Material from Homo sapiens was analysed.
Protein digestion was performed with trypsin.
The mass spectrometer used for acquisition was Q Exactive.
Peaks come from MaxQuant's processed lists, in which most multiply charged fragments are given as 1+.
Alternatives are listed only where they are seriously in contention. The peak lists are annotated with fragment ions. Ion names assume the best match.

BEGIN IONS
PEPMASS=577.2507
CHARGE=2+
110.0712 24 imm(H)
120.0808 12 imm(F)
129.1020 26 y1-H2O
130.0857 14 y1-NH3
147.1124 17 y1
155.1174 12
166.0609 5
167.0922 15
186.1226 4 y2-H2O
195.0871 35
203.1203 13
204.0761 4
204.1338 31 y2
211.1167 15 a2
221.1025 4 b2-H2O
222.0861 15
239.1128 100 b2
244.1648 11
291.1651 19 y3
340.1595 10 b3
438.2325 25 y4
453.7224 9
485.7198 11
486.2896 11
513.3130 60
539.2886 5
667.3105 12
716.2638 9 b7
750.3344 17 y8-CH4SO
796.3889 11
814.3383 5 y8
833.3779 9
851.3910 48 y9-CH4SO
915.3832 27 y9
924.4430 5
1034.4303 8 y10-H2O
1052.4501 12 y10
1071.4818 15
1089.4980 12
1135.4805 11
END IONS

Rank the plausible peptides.
THTM(+15.99)GGDFSGK 99%